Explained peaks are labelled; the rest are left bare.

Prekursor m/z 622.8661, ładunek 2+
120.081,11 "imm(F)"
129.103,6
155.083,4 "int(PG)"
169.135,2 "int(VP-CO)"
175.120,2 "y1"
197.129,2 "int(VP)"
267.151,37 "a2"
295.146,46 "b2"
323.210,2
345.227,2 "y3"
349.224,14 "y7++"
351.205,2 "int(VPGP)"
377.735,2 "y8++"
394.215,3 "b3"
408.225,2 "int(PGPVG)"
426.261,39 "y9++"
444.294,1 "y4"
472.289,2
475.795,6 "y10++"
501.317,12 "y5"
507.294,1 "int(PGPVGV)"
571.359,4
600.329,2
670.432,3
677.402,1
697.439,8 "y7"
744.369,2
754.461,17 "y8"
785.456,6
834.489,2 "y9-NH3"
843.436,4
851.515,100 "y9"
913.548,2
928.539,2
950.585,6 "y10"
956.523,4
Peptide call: FFVPGPVGVVAR [99%]
Backbone bonds with an ion: 8 of 11; Protein's organism: Acididesulfobacillus acetoxydans; Neutral mass: 1243.718 Da; Order not shown by the fragments: P6-V7, V10-A11

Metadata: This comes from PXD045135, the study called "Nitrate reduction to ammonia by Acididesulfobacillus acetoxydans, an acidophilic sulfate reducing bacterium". Sampled organism(s): Acididesulfobacillus acetoxydans. Conditions of this sample: strain: DSM 29876; material: cells; medium: anoxic basal medium with glycerol and yeast extract; time: mid-exponential phase; treatment: nitrate as electron acceptor (20 mM nitrate). Protease used: trypsin. The measurements used Orbitrap Exploris 480 as the mass spectrometer and HCD for fragmentation.